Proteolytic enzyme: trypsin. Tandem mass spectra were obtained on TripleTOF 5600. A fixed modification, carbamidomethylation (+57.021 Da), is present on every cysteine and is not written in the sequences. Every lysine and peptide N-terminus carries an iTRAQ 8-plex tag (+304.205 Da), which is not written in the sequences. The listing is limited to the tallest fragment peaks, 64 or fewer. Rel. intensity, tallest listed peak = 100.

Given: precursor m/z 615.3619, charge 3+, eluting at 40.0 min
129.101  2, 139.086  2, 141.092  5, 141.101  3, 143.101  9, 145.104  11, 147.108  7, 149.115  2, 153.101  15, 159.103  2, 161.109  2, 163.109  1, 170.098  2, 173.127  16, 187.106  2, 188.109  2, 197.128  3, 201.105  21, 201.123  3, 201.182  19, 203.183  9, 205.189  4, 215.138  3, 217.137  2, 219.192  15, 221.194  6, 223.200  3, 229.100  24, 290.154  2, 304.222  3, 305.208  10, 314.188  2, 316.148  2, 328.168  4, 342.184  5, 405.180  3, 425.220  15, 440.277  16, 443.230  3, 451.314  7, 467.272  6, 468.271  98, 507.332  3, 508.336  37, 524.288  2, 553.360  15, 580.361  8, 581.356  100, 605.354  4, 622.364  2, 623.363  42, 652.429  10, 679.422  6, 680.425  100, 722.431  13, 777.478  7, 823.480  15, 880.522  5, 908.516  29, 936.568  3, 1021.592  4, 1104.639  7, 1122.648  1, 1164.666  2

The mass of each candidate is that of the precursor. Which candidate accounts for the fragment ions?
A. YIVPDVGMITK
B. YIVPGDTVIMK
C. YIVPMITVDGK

Answer: C

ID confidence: 99%
What each peak is: 680.425 (b3) | 581.356 (b2) | 468.271 (b1) | 623.363 (y3) | 508.336 (y2) | 908.516 (b5) | 229.100 (PM internal) | 201.105 (PM-CO internal) | 440.277 (a1) | 173.127 (TV-CO internal) | 553.360 (a2) | 823.480 (y5) | 722.431 (y4) | 652.429 (a3) | 305.208 (tag ion) | 451.314 (y1) | 777.478 (b4) | 1104.639 (b7-H2O) | 342.184 (PMI internal) | 880.522 (a5) | 605.354 (y3-H2O) | 1021.592 (b6) | 328.168 (VPM internal) | 197.128 (VP internal) | 201.123 (TV internal) | 443.230 (PMIT internal) | 215.138 (IT internal) | 936.568 (y6) | 316.148 (TVD internal) | 1122.648 (b7)